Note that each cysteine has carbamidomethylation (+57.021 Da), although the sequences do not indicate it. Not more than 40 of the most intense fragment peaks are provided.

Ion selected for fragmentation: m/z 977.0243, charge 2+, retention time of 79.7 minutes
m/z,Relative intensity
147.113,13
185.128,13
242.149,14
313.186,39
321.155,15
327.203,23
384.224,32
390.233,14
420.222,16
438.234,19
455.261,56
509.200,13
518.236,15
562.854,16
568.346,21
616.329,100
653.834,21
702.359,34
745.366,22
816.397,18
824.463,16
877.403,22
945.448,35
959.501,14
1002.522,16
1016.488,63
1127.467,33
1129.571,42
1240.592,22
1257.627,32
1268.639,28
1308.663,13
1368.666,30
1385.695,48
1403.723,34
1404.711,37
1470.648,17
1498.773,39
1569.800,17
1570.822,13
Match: ALQAAIQQLAEAQ(+0.98)PEATAK
Conf.: strong, 90%
Other possibilities: -
PTMs: deamidation on Q13
Chemical formula: C84H141N23O30
Error: +6.4 ppm
Cleavages seen: 13 of 18
Organism: Homo sapiens
Order taken from the database: A1-L2, E11-A12, P14-E15, A16-A18
Peak assignments: 147.113 y1 | 185.128 b2 | 242.149 internal LQ | 313.186 b3 | 384.224 b4 | 390.233 y4 | 438.234 b5-NH3 | 455.261 b5 | 568.346 b6 | 616.329 y6 | 745.366 y7 | 824.463 b8 | 945.448 y9 | 1016.488 y10 | 1129.571 y11 | 1240.592 y12-NH3 | 1257.627 y12 | 1368.666 y13-NH3 | 1385.695 y13 | 1498.773 y14 | 1569.800 y15

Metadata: Species: Homo sapiens. Sample details: strain: NB4; material: cells; medium: RPMI-1640; method: label-free nanoLC-MS/MS, Q Exactive, Top10 HCD. Protease used: trypsin. Precursor fragmentation: HCD.